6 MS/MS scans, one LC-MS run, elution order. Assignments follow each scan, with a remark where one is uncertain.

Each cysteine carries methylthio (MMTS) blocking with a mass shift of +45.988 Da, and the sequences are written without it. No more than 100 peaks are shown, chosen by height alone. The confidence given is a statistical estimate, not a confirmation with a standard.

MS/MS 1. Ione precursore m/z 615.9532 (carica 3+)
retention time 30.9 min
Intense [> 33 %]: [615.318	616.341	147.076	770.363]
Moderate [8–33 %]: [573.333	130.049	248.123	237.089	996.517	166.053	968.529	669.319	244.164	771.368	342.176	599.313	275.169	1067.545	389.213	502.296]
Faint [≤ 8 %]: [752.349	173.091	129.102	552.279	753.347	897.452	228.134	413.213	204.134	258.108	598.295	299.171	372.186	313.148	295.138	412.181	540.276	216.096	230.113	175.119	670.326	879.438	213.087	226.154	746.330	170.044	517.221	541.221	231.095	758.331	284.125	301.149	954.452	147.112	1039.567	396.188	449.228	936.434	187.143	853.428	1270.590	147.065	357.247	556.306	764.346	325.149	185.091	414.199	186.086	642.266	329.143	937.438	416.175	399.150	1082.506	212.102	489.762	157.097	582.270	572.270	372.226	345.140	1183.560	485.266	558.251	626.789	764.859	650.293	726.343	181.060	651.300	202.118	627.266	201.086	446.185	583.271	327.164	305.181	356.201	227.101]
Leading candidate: KPENAETPSQTSQEATQ [0.99]
Mods: none
Matched intensity: 32%
Protein: Sterol 24-C-methyltransferase ERG6 (ERG6, P25087)
Organism: Saccharomyces cerevisiae
Annotated peaks: 130.049 is y1-NH3, 147.076 is y1, 226.154 is b2, 230.113 is y2-H2O, 231.095 is y2-NH3, 248.123 is y2, 295.138 is internal PSQ-H2O, 301.149 is y3-H2O, 313.148 is internal PSQ, 329.143 is internal QEA, 345.140 is internal SQE, 412.181 is internal PENA, 414.199 is internal TPSQ, 416.175 is internal NAET, 446.185 is internal TSQE, 540.276 is b5, 541.221 is internal PENAE, 558.251 is y5-H2O, 626.789 is b12-H2O++, 669.319 is b6, 670.326 is b6 iso1, 746.330 is y7-H2O, 752.349 is b7-H2O, 753.347 is b7-H2O iso1, 764.346 is y7, 770.363 is b7, 771.368 is b7 iso1, 936.434 is b9-H2O, 937.438 is b9-H2O iso1, 954.452 is b9, 1082.506 is b10, 1183.560 is b11, 1270.590 is b12

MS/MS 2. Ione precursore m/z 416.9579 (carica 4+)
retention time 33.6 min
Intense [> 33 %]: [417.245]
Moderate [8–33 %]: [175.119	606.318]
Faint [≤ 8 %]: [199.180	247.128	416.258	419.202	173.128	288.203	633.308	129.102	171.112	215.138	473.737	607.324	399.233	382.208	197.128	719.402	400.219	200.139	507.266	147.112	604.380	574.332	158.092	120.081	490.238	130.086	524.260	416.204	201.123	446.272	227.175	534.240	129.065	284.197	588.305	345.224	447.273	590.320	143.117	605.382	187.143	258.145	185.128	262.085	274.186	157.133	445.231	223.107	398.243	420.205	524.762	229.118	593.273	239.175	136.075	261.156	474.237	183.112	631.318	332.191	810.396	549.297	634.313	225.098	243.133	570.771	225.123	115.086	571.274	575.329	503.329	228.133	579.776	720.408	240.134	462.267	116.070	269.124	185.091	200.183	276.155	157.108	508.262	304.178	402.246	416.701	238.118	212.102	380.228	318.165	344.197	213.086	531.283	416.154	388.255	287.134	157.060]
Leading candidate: RFDAQTGSDREVQR [0.98]
Mods: none
Matched intensity: 14%
Protein: 26S proteasome regulatory subunit 6B homolog (RPT3, P33298)
Organism: Saccharomyces cerevisiae
Annotated peaks: 120.081 is imm F, 157.108 is y1-H2O, 158.092 is y1-NH3, 175.119 is y1, 269.124 is internal QTG-H2O, 287.134 is internal QTG, 304.178 is b2, 344.197 is y5++, 402.246 is y3, 419.202 is b3, 420.205 is b3 iso1, 445.231 is y7++, 473.737 is y8++, 474.237 is y8++ iso1, 490.238 is b4, 524.260 is y9++, 524.762 is y9++ iso1, 531.283 is y4, 579.776 is y10-NH3++

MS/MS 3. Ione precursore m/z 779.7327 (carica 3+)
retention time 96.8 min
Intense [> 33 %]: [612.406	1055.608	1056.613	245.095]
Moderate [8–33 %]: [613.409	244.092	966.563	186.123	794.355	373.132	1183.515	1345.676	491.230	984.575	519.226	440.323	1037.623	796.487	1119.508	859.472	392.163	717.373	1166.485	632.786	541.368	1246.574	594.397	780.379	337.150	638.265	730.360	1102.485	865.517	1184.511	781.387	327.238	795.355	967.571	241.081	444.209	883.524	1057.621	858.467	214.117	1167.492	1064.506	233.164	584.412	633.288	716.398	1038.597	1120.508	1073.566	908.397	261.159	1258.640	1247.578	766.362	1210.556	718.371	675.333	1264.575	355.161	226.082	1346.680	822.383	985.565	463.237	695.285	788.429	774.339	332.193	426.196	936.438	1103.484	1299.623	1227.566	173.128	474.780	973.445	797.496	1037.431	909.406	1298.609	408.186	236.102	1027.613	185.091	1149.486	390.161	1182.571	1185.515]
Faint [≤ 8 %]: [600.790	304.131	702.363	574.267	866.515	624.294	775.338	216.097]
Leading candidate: KVVITAPSSTAPM(ox)FVMGVNEDK [0.60]; KVVITAPSSTAPMFVM(ox)GVNEDK [0.30]
Localization is not certain.
Protein: Glyceraldehyde-3-phosphate dehydrogenase (TDH3, A6ZUK2)
Organism: Saccharomyces cerevisiae
Annotated peaks (first sequence): 327.238 is b3, 392.163 is internal PM(ox)F, 440.323 is b4, 444.209 is internal PSSTA, 491.230 is internal PM(ox)FV, 541.368 is b5, 584.412 is a6, 594.397 is b6-H2O, 612.406 is b6, 613.409 is b6 iso1, 632.786 is y11-H2O++, 633.288 is y11-H2O++ iso1, 774.339 is y7-H2O, 775.338 is y7-H2O iso1, 796.487 is b8, 797.496 is b8 iso1, 865.517 is b9-H2O, 866.515 is b9-H2O iso1, 883.524 is b9, 966.563 is b10-H2O, 967.571 is b10-H2O iso1, 984.575 is b10, 1027.613 is a11, 1055.608 is b11, 1056.613 is b11 iso1, 1057.621 is b11 iso2, 1264.575 is y11-H2O

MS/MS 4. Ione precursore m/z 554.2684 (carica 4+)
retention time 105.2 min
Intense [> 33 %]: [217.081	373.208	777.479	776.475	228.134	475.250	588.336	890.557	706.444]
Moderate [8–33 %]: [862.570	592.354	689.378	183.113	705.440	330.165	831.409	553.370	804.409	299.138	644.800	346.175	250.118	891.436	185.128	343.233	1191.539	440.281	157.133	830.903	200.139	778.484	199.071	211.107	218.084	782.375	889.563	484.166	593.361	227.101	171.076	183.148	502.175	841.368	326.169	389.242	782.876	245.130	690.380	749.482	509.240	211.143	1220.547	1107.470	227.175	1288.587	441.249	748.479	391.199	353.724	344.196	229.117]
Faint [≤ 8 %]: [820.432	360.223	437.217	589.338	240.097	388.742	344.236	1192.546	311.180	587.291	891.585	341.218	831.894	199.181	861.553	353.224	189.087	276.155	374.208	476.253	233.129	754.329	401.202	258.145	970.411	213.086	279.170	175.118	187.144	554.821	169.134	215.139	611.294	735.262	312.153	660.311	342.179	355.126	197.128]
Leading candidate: LNYYPPFVLHESHEDPEK [0.99]
Mods: none
Matched intensity: 20%
Protein: Respiratory growth induced protein 1 (RGI1, P40043)
Organism: Saccharomyces cerevisiae
Annotated peaks: 200.139 is a2, 211.107 is b2-NH3, 228.134 is b2, 258.145 is y2-H2O, 276.155 is y2, 373.208 is y3, 374.208 is y3 iso1, 391.199 is b3, 660.311 is y11++, 754.329 is y6, 782.375 is y13++, 782.876 is y13++ iso1, 830.903 is y14++, 831.409 is y14++ iso1, 841.368 is y7, 970.411 is y8, 1107.470 is y9, 1220.547 is y10

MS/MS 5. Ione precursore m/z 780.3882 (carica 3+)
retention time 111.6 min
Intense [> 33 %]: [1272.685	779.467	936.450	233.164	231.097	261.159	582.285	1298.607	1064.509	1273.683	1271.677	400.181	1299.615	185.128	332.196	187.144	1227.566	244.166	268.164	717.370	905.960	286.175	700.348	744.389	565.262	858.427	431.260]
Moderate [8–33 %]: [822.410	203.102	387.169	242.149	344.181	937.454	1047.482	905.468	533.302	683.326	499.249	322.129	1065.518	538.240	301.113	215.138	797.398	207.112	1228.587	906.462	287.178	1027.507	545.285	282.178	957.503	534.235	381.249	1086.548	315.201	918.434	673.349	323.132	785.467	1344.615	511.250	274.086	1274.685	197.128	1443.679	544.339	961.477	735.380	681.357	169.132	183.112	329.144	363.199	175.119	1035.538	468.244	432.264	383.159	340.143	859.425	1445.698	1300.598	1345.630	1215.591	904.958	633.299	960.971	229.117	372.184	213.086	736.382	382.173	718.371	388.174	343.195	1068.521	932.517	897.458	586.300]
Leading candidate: TEIIENPVVEEEVNAQTEAPK [0.99]
Mods: none
Matched intensity: 19%
Protein: Homoaconitase, mitochondrial (LYS4, P49367)
Organism: Saccharomyces cerevisiae
Annotated peaks: 203.102 is a2, 213.086 is b2-H2O, 231.097 is b2, 244.166 is y2, 315.201 is y3, 344.181 is b3, 545.285 is y5, 586.300 is b5, 673.349 is y6, 683.326 is b6-NH3, 700.348 is b6, 744.389 is y7, 797.398 is b7, 858.427 is y8, 859.425 is y8 iso1, 957.503 is y9, 1068.521 is y10-H2O, 1086.548 is y10, 1215.591 is y11, 1344.615 is y12, 1345.630 is y12 iso1, 1443.679 is y13

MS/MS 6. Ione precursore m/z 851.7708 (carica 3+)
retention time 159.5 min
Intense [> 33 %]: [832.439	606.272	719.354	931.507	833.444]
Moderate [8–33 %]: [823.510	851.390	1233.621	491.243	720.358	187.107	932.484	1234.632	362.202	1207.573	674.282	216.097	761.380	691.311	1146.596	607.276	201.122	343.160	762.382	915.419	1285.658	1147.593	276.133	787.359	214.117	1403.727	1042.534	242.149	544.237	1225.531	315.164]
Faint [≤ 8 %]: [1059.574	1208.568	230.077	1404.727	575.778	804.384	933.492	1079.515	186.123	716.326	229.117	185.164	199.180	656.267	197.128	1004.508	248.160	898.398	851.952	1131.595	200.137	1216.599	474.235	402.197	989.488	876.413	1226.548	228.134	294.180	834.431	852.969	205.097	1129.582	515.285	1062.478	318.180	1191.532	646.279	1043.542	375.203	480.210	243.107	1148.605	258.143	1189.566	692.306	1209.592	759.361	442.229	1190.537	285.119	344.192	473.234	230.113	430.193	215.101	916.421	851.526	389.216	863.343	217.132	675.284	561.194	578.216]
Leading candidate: LSNDNFLQFAGLSSQVLIDENTK [0.90]
Mods: none
Matched intensity: 68%
Protein: Importin subunit beta-1 (KAP95, Q06142)
Organism: Saccharomyces cerevisiae
Annotated peaks: 200.137 is internal QV-CO, 201.122 is b2, 216.097 is internal SQ, 228.134 is internal QV, 229.117 is internal ID, 230.077 is internal ND, 242.149 is internal LQ, 248.160 is y2, 258.143 is internal GLS, 276.133 is internal QF, 315.164 is b3, 344.192 is y3-H2O, 362.202 is y3, 375.203 is internal NFL, 389.216 is internal FLQ, 402.197 is a4, 430.193 is b4, 473.234 is y4-H2O, 491.243 is y4, 544.237 is b5, 606.272 is y5, 607.276 is y5 iso1, 674.282 is b6-NH3, 675.284 is b6-NH3 iso1, 691.311 is b6, 719.354 is y6, 720.358 is y6 iso1, 787.359 is b7-NH3, 804.384 is b7, 832.439 is y7, 833.444 is y7 iso1, 915.419 is b8-NH3, 916.421 is b8-NH3 iso1, 931.507 is y8, 1042.534 is y9-NH3, 1043.542 is y9-NH3 iso1, 1059.574 is y9, 1062.478 is b9-NH3, 1079.515 is b9, 1129.582 is y10-NH3, 1146.596 is y10, 1147.593 is y10 iso1, 1148.605 is y10 iso2, 1189.566 is b11-H2O, 1190.537 is b11-NH3, 1191.532 is b11-NH3 iso1, 1207.573 is b11, 1208.568 is b11 iso1, 1216.599 is y11-NH3, 1233.621 is y11, 1234.632 is y11 iso1, 1403.727 is y13, 1404.727 is y13 iso1

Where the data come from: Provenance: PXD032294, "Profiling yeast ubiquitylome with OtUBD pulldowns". This sample is of Saccharomyces cerevisiae origin. Experimental condition: material: whole cell lysate, affinity pulldown eluate; medium: YPD; time: mid-exponential phase. Proteins were subjected to digestion with trypsin. MS instrument: Q Exactive.